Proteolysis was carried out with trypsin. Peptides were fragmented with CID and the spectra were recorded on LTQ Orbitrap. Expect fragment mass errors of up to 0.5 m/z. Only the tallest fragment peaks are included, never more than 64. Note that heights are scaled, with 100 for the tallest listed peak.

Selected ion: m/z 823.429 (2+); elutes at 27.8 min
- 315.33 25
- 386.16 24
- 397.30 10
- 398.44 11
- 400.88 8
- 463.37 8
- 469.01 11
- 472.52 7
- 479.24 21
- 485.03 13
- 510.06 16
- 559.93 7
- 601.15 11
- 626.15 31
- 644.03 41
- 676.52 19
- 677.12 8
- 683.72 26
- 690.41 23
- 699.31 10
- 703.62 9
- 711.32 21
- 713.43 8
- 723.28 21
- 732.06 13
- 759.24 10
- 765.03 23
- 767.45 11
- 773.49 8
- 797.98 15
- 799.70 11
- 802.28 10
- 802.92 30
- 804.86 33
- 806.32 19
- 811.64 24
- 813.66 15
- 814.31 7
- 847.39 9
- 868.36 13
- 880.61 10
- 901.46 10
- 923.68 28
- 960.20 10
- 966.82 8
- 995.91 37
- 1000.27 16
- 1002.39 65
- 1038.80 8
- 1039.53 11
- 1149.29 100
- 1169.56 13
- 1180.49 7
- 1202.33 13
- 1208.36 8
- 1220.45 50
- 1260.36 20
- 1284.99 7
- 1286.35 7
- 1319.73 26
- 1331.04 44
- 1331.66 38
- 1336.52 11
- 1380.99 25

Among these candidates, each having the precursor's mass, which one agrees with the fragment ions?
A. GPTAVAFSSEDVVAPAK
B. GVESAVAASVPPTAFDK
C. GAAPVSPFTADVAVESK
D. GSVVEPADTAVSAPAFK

A, GPTAVAFSSEDVVAPAK.

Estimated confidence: very strong
What each peak is: y11 = 1149.29, y10 = 1002.39, y12 = 1220.45, b7 = 644.03, b14 = 1331.66, b7-H2O = 626.15, y13 = 1319.73, y3 = 315.33, y4 = 386.16, b6-H2O = 479.24, b13 = 1260.36, y5 = 485.03, y7 = 699.31, prec-H2O++ = 814.31